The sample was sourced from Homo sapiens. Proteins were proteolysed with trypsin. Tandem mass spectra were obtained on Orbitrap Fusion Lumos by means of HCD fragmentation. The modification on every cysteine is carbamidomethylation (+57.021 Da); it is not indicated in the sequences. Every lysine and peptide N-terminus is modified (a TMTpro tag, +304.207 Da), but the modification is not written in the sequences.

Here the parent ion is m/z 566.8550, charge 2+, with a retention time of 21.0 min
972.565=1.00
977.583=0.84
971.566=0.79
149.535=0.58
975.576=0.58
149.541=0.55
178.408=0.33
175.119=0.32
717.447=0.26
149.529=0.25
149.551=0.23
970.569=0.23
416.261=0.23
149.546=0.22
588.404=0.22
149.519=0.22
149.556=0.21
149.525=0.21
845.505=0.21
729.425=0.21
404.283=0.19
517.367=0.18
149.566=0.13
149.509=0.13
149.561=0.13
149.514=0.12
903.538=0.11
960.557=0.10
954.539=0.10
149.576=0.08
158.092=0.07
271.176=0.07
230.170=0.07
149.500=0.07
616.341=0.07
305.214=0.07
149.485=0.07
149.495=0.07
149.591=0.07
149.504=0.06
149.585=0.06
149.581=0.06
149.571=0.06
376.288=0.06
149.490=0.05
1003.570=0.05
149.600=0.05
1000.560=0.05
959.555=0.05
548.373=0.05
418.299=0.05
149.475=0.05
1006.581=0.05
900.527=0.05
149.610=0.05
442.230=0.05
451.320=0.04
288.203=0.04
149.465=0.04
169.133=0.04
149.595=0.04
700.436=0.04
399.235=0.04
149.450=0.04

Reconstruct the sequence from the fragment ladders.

The 2+ precursor ion, m/z 566.8550, has neutral mass 1131.695 Da.

y series, read from the C-terminus, starting from water plus a proton (19.018):
y1 175.119: +156.101 = R
y2 288.203: +113.084 = L/I
y3 416.261: +128.058 = Q
y5 616.341: +200.080 = tentatively A + E, order unknown
y6 729.425: +113.084 = L/I
Subtracting the last y ion from MH+: 403.28 = V with the terminal +304.21

b ladder as read from the N-terminus, with a proton (1.007) as the base:
b1 404.283: +403.276 = V with the terminal +304.21
b2 517.367: +113.084 = L/I
b3 588.404: +71.037 = A
b4 717.447: +129.043 = E
b5 845.505: +128.058 = Q
MH+ minus water minus the last b ion: 269.19 = tentatively L/I + R, order unknown

Matched to VLAEQLR, 1131.694 Da calc. Note that the steps do not separate L from I.

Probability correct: 99%
Labelled peaks: {"158.092": "y1-NH3", "175.119": "y1", "271.176": "y2-NH3", "288.203": "y2", "305.214": "tag ion", "376.288": "a1", "399.235": "y3-NH3", "404.283": "b1", "416.261": "y3", "442.230": "int. LAEQ", "517.367": "b2", "588.404": "b3", "616.341": "y5", "717.447": "b4", "729.425": "y6", "845.505": "b5"}